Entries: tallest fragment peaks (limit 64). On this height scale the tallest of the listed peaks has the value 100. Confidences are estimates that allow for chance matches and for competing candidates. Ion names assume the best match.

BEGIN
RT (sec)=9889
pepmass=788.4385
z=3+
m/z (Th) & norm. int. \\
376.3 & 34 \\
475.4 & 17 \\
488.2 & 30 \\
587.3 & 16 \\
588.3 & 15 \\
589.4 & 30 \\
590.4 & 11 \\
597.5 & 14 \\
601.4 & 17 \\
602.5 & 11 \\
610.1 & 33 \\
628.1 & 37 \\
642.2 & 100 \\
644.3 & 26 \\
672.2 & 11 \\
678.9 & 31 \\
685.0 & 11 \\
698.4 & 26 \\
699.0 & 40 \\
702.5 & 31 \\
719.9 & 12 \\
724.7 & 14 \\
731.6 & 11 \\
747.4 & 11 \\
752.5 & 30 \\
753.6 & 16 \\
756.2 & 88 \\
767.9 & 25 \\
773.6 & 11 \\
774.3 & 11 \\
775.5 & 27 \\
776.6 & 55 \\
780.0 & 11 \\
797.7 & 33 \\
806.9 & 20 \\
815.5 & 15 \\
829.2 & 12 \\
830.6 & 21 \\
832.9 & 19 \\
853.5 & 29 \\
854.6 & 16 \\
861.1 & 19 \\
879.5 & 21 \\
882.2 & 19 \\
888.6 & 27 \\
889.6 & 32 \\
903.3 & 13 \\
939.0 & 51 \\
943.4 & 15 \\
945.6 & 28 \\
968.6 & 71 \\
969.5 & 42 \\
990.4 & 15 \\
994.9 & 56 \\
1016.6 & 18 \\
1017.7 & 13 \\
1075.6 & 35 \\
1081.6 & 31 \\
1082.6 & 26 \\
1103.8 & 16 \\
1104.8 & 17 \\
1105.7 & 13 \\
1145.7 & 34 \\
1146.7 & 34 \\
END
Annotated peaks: 376.3: y(1), 475.4: y(2), 589.4: y(3), 752.5: y(4), 853.5: y(5), 968.6: y(6), 1081.6: y(7), 610.1: y(8)^2+, 775.5: b(5), 888.6: b(6), 1016.6: b(7), 1145.7: b(8), 642.2: b(9)^2+, 698.4: b(10)^2+, 756.2: b(11)^2+, 994.9: b(15)^2+, 590.4: y(3) M+1, 753.6: y(4) M+1, 854.6: y(5) M+1, 969.5: y(6) M+1, 1017.7: b(7) M+1, 1082.6: y(7) M+1
ID: [TMT6plex]-FGVLELQEHLDTYNVK[TMT6plex], firm, 99%
Calculated mass: 2362.2938 Da
Explained intensity: 46%
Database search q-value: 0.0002
Protein match: Protein furry homolog-like (FRYL, O94915)
Protein positions: 2777-2792

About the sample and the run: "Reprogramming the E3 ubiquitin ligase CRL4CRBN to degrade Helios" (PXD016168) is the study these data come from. Taxonomy: Homo sapiens. Protease used: trypsin. The spectra come from Orbitrap Fusion Lumos, and fragmentation was by CID. Fragments were measured at unit resolution, so match them within 0.5 m/z.